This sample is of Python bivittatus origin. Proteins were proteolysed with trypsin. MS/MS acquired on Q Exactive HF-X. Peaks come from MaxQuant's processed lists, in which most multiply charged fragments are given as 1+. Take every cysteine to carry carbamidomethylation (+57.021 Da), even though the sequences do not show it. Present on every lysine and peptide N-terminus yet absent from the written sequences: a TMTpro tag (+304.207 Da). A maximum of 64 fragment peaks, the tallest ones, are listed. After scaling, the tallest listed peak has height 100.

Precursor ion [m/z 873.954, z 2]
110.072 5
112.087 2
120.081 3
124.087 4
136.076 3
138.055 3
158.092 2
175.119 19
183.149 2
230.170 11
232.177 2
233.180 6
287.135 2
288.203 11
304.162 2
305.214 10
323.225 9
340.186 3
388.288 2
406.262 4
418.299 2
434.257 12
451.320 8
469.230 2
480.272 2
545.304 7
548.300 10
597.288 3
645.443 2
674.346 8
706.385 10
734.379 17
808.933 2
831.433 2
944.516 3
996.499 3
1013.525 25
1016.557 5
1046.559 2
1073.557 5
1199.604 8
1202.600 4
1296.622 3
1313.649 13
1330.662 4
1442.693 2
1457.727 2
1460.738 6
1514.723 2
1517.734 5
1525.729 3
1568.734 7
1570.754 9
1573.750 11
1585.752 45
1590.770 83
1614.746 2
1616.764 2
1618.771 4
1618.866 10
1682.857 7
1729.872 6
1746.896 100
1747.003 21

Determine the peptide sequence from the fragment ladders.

Precursor neutral mass is 1745.893 Da (m/z 873.954, charge state 2+).

y ladder (C-terminus first), start = water + proton (19.018):
y1 175.119: +156.101 = R
y2 304.162: +129.043 = E
y4 545.304: +241.142 = a gap (could be L/I + Q, in either order)
y5 674.346: +129.042 = E
y ion 1013.525: +339.179 = a gap (residues unknown)
y ion 1199.604: +186.079 = W
y ion 1313.649: +114.045 = N
From the final y ion to the whole peptide (MH+): 433.25 = E with the terminal +304.21

b ions read from the N-terminal end; the starting point is a proton (1.007):
b1 434.257: +433.250 = E with the terminal +304.21
b2 548.300: +114.043 = N
b3 734.379: +186.079 = W
b4 831.433: +97.054 = P
b5 944.516: +113.083 = L/I
b6 1073.557: +129.041 = E
b7 1202.600: +129.043 = E
b8 1330.662: +128.062 = Q
MH+ minus water minus the last b ion: 398.23 = a gap (residues unknown)

The complement of y 304.162 lies 113.08 from b 1330.662: L/I

Assigned peptide ENWPLEEQIER, theoretical mass 1745.891 Da. Note that the steps do not separate L from I.

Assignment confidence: 99%
Peak identities:
| m/z | ion |
|---|---|
| 1746.896 | prec |
| 1013.525 | y8 |
| 175.119 | y1 |
| 734.379 | b3 |
| 1313.649 | y10 |
| 434.257 | b1 |
| 548.300 | b2 |
| 305.214 | cleaved tag |
| 706.385 | a3 |
| 674.346 | y5 |
| 1199.604 | y9 |
| 545.304 | y4 |
| 1073.557 | b6 |
| 1330.662 | b8 |
| 1202.600 | b7 |
| 406.262 | a1 |
| 944.516 | b5 |
| 340.186 | int. PLE |
| 996.499 | y8-NH3 |
| 1296.622 | y10-NH3 |
| 597.288 | int. PLEEQ |
| 158.092 | y1-NH3 |
| 112.087 | R-NH3 immonium |
| 831.433 | b4 |
| 304.162 | y2 |
| 469.230 | int. PLEE |
| 287.135 | y2-NH3 |